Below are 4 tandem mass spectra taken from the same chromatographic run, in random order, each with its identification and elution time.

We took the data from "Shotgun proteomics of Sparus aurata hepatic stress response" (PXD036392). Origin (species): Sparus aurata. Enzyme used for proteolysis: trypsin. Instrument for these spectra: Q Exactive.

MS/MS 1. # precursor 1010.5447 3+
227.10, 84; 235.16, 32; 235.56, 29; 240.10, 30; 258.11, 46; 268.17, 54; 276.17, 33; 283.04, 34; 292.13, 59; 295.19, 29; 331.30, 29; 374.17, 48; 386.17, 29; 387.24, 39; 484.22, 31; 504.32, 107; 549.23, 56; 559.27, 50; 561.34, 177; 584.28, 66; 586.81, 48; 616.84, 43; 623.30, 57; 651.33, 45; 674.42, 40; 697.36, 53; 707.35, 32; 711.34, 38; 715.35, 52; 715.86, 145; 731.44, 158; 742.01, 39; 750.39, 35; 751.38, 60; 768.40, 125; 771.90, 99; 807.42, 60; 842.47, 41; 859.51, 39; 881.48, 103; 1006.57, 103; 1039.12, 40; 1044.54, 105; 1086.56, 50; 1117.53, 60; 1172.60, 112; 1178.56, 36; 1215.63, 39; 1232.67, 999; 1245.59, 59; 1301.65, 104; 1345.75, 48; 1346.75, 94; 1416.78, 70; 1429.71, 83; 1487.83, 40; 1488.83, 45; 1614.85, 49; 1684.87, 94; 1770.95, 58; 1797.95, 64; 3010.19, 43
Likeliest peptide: LAPSRQDIYQEQLAAIPEFQGLGPLFK
Chance of being right: 99%
Annotated peaks:
mz,ion
227.10,int PE
240.10,int QE-H2O
258.11,int QE
268.17,int LGP
276.17,y2-H2O+
292.13,int YQ
374.17,int PEF
386.17,int QEQ
504.32,y4+
549.23,int YQEQ
561.34,y5+
584.28,int PSRQD
586.81,b10++
616.84,y11++
651.33,b11++
674.42,y6+
697.36,int PSRQDI
715.35,b12++
731.44,y7+
750.39,b7-H2O+
751.38,b7-NH3+
768.40,b7+
771.90,b13++
807.42,b14++
842.47,y8-NH3+
859.51,y8+
881.48,b8+
1006.57,y9+
1044.54,b9+
1172.60,b10+
1215.63,y11-NH3+
1232.67,y11+
1301.65,b11+
1345.75,y12+
1416.78,y13+
1429.71,b12+
1487.83,y14+
1488.83,y14+ M+1
1684.87,b15+
1797.95,b16+
Elution time: 142.9 minutes

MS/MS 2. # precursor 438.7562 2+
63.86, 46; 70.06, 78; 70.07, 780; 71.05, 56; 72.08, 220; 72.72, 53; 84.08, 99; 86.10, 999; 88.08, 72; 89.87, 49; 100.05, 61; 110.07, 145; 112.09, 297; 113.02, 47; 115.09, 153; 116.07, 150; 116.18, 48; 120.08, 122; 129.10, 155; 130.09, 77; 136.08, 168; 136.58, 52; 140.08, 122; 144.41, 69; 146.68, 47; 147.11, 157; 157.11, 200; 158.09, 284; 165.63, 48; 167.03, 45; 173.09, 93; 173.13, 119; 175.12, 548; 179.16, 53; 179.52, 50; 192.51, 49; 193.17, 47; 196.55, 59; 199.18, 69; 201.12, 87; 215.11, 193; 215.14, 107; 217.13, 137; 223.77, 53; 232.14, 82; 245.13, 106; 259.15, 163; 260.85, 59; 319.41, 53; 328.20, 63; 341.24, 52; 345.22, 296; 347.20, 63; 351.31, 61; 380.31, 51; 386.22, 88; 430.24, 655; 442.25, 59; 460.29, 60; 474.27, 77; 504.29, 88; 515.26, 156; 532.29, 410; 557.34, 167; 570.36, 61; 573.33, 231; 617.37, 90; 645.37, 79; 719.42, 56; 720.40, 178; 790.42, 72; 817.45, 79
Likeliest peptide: RFVEIGR
Chance of being right: 99%
Annotated peaks:
mz,ion
72.08,immonium V
86.10,immonium L/I
112.09,immonium R-NH3
120.08,immonium F
157.11,y1-H2O+
158.09,y1-NH3+
175.12,y1+
215.11,y2-NH3+
232.14,y2+
328.20,y3-NH3+
345.22,y3+
386.22,b3-NH3+
430.24,parent-NH3++
474.27,y4+
504.29,a4+
515.26,b4-NH3+
532.29,b4+
573.33,y5+
617.37,a5+
645.37,b5+
720.40,y6+
Elution time: 28.5 minutes

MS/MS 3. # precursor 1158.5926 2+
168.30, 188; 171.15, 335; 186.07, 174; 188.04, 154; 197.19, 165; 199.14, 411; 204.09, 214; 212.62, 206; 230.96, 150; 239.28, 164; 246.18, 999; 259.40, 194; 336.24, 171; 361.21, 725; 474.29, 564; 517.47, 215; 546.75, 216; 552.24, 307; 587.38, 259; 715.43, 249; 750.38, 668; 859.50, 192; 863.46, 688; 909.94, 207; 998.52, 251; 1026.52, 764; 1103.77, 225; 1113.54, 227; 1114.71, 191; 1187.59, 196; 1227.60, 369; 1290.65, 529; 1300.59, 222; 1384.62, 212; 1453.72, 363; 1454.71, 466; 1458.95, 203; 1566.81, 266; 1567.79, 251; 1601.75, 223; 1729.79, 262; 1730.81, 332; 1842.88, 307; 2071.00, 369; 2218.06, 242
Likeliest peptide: VVLGEHDLYSNSGTEQIIDVK
Chance of being right: 99%
Annotated peaks:
mz,ion
171.15,a2+
199.14,b2+
246.18,y2+
361.21,y3+
474.29,y4+
587.38,y5+
715.43,y6+
750.38,b7+
863.46,b8+
909.94,y16++
1026.52,b9+
1113.54,b10+
1227.60,b11+
1290.65,y12+
1453.72,y13+
1454.71,y13+ M+1
1566.81,y14+
1601.75,b15+
1729.79,b16+
1730.81,b16+ M+1
1842.88,b17+
2071.00,b19+
Elution time: 89.6 minutes

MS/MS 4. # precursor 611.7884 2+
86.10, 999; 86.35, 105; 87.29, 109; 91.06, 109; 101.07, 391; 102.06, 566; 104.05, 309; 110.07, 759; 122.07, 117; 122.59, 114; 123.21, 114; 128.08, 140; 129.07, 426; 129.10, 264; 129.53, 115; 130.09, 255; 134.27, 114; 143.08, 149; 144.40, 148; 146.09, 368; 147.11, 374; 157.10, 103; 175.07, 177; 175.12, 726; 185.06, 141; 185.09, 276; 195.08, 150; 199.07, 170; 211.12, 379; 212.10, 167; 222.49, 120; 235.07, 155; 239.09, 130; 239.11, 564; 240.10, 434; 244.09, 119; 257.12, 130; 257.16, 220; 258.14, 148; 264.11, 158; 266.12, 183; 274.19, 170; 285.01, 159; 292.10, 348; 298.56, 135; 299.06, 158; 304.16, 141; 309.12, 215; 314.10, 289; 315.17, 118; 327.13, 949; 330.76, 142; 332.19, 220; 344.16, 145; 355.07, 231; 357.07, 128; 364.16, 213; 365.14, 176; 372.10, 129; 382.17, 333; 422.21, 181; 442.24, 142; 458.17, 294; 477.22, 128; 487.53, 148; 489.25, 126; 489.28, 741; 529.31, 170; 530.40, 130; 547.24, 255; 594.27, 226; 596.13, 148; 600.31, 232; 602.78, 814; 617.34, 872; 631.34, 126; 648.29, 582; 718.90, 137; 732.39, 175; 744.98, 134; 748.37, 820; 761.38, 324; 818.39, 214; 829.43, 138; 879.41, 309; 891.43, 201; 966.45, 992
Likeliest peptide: QQSMMQSQVR
Chance of being right: 99%
Annotated peaks:
mz,ion
101.07,a1+
104.05,immonium M
175.12,y1+
239.11,b2-H2O+
240.10,b2-NH3+
257.12,b2+
257.16,y2-NH3+
274.19,y2+
315.17,int SQV
327.13,b3-NH3+
344.16,b3+
458.17,b4-NH3+
489.28,y4+
600.31,y5-NH3+
602.78,parent-H2O++
617.34,y5+
748.37,y6+
879.41,y7+
966.45,y8+
Elution time: 24.3 minutes